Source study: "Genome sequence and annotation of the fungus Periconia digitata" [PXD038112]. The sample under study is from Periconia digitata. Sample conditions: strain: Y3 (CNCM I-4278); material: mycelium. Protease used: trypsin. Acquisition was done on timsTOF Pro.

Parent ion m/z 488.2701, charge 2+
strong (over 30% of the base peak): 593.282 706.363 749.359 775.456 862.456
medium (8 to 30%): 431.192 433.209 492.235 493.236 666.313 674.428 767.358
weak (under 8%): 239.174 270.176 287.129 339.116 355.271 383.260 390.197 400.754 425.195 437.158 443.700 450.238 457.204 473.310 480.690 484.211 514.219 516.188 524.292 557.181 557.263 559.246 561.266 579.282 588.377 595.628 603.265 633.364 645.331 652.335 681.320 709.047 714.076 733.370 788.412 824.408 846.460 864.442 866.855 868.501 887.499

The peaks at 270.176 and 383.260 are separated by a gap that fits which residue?
The separation is 113.084, consistent with leucine or isoleucine (L/I) at residue mass 113.084.

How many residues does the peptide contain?
A total of 9 residues.

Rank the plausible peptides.
- LGVITTSER (very likely)

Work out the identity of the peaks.
593.28 (y5+); 706.36 (y6+); 862.46 (y8+); 492.24 (y4+); 270.18 (b3+); 788.41 (y7-NH3+); 383.26 (b4+); 287.13 (y2-NH3+)
Likely co-fragmented peptide: LPTSEFQR, 2+, precursor 489.25. Ions: 450.24 (y3+); 579.28 (y4+); 666.31 (y5+); 767.36 (y6+)